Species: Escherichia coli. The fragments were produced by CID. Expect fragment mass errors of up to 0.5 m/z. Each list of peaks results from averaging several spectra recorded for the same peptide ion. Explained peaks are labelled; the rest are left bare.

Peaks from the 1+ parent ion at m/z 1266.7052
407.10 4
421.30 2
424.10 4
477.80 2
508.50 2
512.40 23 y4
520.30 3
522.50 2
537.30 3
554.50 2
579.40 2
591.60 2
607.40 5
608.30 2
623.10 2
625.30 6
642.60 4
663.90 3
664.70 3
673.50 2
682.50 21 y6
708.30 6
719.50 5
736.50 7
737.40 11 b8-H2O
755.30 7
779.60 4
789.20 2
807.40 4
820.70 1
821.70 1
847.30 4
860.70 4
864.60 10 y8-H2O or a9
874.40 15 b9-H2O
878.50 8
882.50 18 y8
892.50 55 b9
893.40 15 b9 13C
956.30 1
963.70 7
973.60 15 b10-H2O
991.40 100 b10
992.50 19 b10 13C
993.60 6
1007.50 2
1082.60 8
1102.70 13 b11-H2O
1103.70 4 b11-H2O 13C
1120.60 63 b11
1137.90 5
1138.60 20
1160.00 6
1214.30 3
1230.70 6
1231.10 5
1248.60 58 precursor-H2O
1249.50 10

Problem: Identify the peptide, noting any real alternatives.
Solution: AIAESIGIHVEK [very strong]

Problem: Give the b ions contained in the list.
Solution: b9, b10 and b11.

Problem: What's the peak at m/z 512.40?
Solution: Peak at m/z 512.40, assigned y4: the last 4 residues (HVEK), charge 1+.